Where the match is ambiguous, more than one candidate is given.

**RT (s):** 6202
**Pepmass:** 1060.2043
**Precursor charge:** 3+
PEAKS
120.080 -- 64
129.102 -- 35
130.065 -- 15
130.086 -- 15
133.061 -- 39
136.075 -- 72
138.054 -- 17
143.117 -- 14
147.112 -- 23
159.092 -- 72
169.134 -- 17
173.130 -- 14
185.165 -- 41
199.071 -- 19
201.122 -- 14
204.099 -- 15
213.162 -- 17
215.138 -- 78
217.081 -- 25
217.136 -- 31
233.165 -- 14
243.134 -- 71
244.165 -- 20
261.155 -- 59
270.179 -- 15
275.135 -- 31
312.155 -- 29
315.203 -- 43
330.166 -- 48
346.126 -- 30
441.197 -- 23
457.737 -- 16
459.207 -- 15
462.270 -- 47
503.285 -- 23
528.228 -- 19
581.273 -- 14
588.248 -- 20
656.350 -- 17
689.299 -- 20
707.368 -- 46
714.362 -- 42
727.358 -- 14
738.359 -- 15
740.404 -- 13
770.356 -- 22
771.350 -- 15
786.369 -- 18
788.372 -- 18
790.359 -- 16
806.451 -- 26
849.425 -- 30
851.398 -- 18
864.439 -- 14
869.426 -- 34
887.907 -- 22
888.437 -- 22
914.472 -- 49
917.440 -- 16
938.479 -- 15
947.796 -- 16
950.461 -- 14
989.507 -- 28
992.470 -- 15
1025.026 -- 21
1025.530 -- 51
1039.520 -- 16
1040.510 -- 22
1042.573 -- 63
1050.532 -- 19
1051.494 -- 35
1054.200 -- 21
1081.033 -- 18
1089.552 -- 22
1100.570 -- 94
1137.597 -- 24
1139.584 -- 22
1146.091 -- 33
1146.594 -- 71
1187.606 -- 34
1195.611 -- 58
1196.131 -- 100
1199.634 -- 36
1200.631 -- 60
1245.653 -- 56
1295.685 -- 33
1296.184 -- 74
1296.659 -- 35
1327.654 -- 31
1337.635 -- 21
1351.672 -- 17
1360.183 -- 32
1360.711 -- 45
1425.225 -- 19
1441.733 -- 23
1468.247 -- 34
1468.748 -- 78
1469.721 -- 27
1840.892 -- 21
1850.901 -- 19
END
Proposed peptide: LESEETVVLEAHGGQGTIQVSVTVHDFPAK picked at isotope +1
Confidence in the match: 80%
Not ruled out: none close
Fragment ions: y1 +K at 147.112, y3 +PA at 315.203, y4 +F at 462.270, y6 +HD at 714.362, y8 +TV at 914.472, y8++ at 457.737, y10 +SV at 1100.570, y11 +V at 1199.634, y19++ at 989.507, y20++ +A at 1025.026, y21++ +E at 1089.552, y22++ +L at 1146.091, y23++ +V at 1195.611, y25++ +TV at 1295.685, y26++ +E at 1360.183, y28++ +SE at 1468.247, b2 +LE at 243.134, b3 +S at 330.166, b4 +E at 459.207, b5 +E at 588.248, b6 +T at 689.299, b7 +V at 788.372, b12 at 1337.635, b17++ at 869.426, b18 +I at 1850.901, b20++ +QV at 1039.520, y1-H2O at 129.102, y1-NH3 at 130.086, y2-NH3 at 201.122, y21-NH3++ at 1081.033, y22-NH3++ at 1137.597, y26-NH3++ at 1351.672, b3-H2O at 312.155, b4-H2O at 441.197, b7-H2O at 770.356, b18-NH3++ at 917.440, a2 at 215.138, prec-NH3+++ at 1054.200, internal ESE at 346.126, imm F at 120.080, y20++ M+1 at 1025.530, y22++ M+1 at 1146.594, y11 M+1 at 1200.631, y25++ M+1 at 1296.184, y28++ M+1 at 1468.748

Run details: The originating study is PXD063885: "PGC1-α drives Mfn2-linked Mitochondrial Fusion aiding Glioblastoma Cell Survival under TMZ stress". Taxon: Homo sapiens. Digestion enzyme: trypsin. Spectra were recorded on Orbitrap Exploris 240 using HCD fragmentation.